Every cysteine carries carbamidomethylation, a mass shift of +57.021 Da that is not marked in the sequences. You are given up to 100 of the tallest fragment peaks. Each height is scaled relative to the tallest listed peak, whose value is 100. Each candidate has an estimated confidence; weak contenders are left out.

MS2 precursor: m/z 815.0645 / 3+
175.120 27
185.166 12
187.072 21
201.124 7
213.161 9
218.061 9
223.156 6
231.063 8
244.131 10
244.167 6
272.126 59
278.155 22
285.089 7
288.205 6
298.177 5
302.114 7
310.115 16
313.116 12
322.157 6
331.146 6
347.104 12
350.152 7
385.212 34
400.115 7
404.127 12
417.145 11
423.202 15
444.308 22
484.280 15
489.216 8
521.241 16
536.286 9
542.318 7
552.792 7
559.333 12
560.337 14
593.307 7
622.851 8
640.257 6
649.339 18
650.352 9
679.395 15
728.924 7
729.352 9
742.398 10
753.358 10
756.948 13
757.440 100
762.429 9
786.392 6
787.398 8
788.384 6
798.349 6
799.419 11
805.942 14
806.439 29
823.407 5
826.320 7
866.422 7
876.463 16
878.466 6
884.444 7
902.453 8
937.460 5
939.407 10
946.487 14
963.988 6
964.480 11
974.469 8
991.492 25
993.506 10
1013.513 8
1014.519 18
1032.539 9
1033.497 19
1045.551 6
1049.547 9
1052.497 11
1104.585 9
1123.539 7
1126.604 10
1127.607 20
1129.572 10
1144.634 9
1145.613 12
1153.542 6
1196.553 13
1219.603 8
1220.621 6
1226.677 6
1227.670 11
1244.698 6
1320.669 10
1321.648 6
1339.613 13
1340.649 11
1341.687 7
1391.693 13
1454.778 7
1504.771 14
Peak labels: {"278.155": "y(2)+ +MK", "521.241": "y(4)+ +NE", "649.339": "y(5)+ +K", "762.429": "y(6)+ +L", "876.463": "y(7)+ +N", "991.492": "y(8)+ +D", "1104.585": "y(9)+ +I", "552.792": "y(9)++", "1219.603": "y(10)+ +D", "1320.669": "y(11)+ +T", "1391.693": "y(12)+ +A", "1504.771": "y(13)+ +L", "963.988": "y(17)++", "187.072": "b(2)+ +GE", "347.104": "b(3)+ +C", "404.127": "b(4)+ +G", "826.320": "b(8)+", "939.407": "b(9)+ +I", "1052.497": "b(10)+ +L", "1123.539": "b(11)+ +A", "1339.613": "b(13)+ +TD", "974.469": "y(8)-NH3+", "310.115": "internal-GDH", "331.146": "internal-CGI", "423.202": "internal-IGDH"}
Ranked matches:
* GECGIGDHILATDIDNLKNEMK (prob. 99%)
Mods: only the fixed ones; Calculated mass: 2442.1519 Da; Precursor error: +8.1 ppm; Backbone bonds with an ion: 16 of 21; Precursor neutral mass: 2442.172 Da; Order taken from the database: G1-E2, G6-H8, N19-E20, M21-K22
Likely co-fragmented peptide: DGVLVINIEDDRIR, charge 2, m/z 813.95; its peaks: y(1)+ 175.120, b(3)+ 272.126, y(2)+ 288.205, b(4)+ 385.212, y(3)+ 444.308, b(5)+ 484.280, y(4)+ 559.333

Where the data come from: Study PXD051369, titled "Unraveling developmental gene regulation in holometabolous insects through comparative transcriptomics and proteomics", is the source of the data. organism=Bombyx mori. Sample conditions: material: whole animal; time: egg, freshly laid (white); stage: egg. Proteins were subjected to digestion with trypsin. Recorded with HCD fragmentation (instrument: Orbitrap Exploris 480).